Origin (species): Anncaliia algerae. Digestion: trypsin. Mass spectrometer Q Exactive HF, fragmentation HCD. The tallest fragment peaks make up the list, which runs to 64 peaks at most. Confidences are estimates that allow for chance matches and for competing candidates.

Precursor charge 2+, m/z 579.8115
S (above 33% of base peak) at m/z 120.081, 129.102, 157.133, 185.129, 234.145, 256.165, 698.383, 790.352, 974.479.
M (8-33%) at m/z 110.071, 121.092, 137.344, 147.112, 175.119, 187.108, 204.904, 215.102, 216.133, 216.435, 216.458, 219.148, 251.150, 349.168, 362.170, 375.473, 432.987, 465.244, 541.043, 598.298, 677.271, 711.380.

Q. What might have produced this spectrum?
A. VDFVHIVDSK, 99%

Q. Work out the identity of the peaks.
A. 110.07 (H immonium); 120.08 (F immonium); 129.10 (y1-H2O); 147.11 (y1); 187.11 (a2); 215.10 (b2); 216.13 (y2-H2O); 234.15 (y2); 251.15 (int. HI); 349.17 (y3); 362.17 (b3); 465.24 (int. HIVD); 598.30 (b5); 698.38 (y6); 711.38 (b6)

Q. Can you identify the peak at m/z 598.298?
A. The peak at m/z 598.298 is assigned to b5, which represents the first 5 residues (VDFVH), charge 1+.

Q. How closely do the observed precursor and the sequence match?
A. theoretical_mz=579.8113; error=+0.3 ppm.

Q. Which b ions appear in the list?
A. b2, b3, b5 and b6.

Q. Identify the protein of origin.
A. Uncharacterized protein (H312_03104, A0A059EXN5), residues 205 to 214.